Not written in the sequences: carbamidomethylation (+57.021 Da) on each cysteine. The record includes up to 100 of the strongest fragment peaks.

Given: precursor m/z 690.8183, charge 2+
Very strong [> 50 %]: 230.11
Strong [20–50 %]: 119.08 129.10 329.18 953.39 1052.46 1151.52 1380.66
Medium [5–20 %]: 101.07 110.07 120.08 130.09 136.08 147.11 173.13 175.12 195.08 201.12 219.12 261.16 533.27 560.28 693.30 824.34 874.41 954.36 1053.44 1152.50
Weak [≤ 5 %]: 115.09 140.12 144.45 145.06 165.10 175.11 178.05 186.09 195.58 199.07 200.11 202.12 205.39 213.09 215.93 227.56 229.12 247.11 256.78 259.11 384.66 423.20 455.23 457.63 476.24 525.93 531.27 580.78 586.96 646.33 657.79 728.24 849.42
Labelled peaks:
  101.07 imm. Q
  129.10 y1-H2O
  130.09 y1-NH3
  145.06 GS internal
  147.11 y1
  201.12 VE-CO internal
  202.12 a2
  213.09 b2-NH3
  229.12 VE internal
  230.11 b2
  261.16 y2
  329.18 b3
  476.24 y4
  533.27 y5
  693.30 y6
  824.34 y7
  953.39 y8
  1052.46 y9
  1151.52 y10
Candidate: TQVVEMCGSQNK
Confidence in the match: 99%
Modified residues: only the fixed ones; Formula: C54H93N17O21S2; Calculated mass: 1379.6173 Da; Error: +3.4 ppm; Matched intensity: 57%; Bond coverage: 9 of 11; Organism: Trypanosoma brucei; Observed mass: 1379.622 Da; Stretches of unproven order: T1-Q2, S9-Q10

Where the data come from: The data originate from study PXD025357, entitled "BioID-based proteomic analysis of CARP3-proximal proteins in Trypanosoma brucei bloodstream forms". Sample from Trypanosoma brucei. Experimental condition: material: cells; time: bloodstream form. Digestion was done with trypsin. Run on Q Exactive. Peaks come from MaxQuant's processed lists, in which most multiply charged fragments are given as 1+.